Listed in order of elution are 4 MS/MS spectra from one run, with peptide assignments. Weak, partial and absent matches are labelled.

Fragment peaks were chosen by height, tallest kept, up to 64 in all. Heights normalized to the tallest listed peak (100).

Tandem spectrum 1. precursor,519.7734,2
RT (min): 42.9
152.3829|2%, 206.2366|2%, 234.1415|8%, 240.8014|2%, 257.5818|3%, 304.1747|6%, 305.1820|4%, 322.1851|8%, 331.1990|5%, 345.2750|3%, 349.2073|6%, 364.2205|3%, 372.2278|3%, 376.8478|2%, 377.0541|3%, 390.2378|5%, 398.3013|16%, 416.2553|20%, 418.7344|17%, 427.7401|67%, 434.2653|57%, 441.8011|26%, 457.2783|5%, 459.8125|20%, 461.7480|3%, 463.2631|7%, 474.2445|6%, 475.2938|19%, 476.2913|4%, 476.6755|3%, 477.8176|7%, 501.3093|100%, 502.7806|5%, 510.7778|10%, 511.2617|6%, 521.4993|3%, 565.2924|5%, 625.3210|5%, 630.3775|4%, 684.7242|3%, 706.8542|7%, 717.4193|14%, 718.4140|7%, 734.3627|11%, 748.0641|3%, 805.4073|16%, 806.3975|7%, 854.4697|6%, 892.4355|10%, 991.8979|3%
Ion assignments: 234.14 y2, 305.18 y3, 474.24 b4, 510.78 precursor-H2O^2+, 511.26 precursor-NH3^2+, 565.29 y5, 734.36 b6, 805.41 b7, 892.44 b8
Potential peptides:
* RVSMPYASK, probable, 90%
Elemental formula: C45H75N13O13S; Theoretical neutral mass: 1037.5328 Da; Precursor error: -0.5 ppm; Order taken from the database: R1-M4, P5-Y6

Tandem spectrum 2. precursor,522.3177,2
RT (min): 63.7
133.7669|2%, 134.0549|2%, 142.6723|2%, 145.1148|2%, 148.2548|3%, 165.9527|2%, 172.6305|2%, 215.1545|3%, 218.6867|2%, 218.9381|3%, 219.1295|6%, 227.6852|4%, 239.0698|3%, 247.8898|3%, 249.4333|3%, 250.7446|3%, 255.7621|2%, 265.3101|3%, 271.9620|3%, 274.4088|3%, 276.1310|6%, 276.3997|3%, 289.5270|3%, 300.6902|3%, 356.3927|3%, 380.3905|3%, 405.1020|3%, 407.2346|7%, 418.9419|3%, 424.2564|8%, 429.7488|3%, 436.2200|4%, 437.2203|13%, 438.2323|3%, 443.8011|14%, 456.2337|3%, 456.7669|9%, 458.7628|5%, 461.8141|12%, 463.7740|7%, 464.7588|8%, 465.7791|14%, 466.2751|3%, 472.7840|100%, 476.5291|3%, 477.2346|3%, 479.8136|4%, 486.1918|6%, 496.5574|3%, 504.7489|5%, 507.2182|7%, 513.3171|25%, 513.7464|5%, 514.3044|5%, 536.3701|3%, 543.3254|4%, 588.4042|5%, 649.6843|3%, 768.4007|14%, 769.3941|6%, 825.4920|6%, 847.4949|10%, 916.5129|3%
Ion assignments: 219.13 y2, 424.26 y7^2+, 456.23 b4, 456.77 b8^2+, 463.77 y8-H2O^2+, 472.78 y8^2+, 513.32 precursor-H2O^2+, 588.40 y5, 825.49 b7, 847.49 y7
Potential peptides:
* VPMQKKLSL, confident, 98%
Elemental formula: C47H86N12O12S; Theoretical neutral mass: 1042.6209 Da; Precursor error: -0.0 ppm; Order taken from the database: M3-Q4, K5-L7

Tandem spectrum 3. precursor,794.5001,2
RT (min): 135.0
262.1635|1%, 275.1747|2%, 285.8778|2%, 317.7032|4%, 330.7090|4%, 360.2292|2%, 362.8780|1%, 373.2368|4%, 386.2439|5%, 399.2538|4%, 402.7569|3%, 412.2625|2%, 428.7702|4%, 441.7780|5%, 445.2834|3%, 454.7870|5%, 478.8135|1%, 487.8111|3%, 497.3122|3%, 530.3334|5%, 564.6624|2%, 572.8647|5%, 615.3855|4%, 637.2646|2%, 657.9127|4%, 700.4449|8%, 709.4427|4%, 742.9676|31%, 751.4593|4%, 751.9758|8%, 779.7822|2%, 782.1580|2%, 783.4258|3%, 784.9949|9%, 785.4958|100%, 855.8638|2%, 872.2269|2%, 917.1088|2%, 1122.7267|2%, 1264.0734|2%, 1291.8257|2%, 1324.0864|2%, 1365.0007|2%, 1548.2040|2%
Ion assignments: none made
Potential peptides: no reliable match

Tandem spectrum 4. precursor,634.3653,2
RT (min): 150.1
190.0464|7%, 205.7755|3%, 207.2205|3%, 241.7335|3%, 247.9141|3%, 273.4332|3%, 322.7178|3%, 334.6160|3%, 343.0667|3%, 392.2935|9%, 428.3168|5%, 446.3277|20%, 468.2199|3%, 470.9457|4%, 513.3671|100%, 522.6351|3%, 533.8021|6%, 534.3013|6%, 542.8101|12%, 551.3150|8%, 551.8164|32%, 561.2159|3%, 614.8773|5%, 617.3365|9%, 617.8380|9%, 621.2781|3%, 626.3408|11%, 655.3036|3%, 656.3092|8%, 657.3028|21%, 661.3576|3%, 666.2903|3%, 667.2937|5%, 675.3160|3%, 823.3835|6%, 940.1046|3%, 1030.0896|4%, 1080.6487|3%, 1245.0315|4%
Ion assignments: none made
Potential peptides: unidentified

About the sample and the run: This one is from Homo sapiens. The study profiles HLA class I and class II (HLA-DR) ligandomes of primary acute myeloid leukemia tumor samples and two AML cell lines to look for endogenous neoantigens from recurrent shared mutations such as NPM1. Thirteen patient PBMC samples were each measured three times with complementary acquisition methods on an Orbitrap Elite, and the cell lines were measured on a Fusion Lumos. Experimental condition: material: peripheral blood mononuclear cells; clinical group: acute myeloid leukemia; extract: HLA-bound peptides (immunoprecipitation). The peptides were not produced by a protease digestion step. Fragmentation by CID.